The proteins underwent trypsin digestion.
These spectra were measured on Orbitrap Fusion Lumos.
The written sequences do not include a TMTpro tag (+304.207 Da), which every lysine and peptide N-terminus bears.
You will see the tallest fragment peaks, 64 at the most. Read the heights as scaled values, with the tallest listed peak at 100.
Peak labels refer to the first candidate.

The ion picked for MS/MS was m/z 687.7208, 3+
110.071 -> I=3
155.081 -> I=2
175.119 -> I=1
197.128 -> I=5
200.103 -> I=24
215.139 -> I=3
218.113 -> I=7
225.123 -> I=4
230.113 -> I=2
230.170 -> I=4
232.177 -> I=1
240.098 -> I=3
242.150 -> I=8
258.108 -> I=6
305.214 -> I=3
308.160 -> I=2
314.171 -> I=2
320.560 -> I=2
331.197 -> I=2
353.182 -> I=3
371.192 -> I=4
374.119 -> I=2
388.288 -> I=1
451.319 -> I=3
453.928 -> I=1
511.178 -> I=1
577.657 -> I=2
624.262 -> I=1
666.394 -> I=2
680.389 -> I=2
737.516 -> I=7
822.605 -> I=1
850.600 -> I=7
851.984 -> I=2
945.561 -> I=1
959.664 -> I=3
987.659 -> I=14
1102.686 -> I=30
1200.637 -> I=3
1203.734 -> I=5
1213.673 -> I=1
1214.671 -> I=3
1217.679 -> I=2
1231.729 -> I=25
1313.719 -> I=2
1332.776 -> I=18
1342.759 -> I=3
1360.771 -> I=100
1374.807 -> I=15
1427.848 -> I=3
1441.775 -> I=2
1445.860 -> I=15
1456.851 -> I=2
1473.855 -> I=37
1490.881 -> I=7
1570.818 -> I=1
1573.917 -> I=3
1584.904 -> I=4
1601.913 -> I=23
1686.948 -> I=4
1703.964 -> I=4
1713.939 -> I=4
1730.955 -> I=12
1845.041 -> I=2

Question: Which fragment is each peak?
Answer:
| m/z | ion |
|---|---|
| 218.113 | y2 |
| 331.197 | y3 |
| 737.516 | b1 |
| 850.600 | b2 |
| 987.659 | b3 |
| 1102.686 | b4 |
| 1231.729 | b5 |
| 1360.771 | b6 |
| 1473.855 | b7 |
| 1601.913 | b8 |
| 1730.955 | b9 |
| 200.103 | y2-18 |
| 314.171 | y3-17 |
| 1342.759 | b6-18 |
| 1713.939 | b9-17 |
| 822.605 | a2 |
| 959.664 | a3 |
| 1203.734 | a5 |
| 1332.776 | a6 |
| 1445.860 | a7 |
| 1573.917 | a8 |
| 230.113 | internal QE-28 |
| 240.098 | internal QE-18 |
| 242.150 | internal IQ |
| 258.108 | internal QE |
| 353.182 | internal EIQ-18 |
| 371.192 | internal EIQ |
| 374.119 | internal DEE |
| 511.178 | internal HDEE |
| 110.071 | H immonium |
| 305.214 | tag ion |

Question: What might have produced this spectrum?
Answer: KLHDEEIQELQA
P(correct): 0.99

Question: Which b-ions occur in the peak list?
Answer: b1, b2, b3, b4, b5, b6, b7, b8 and b9.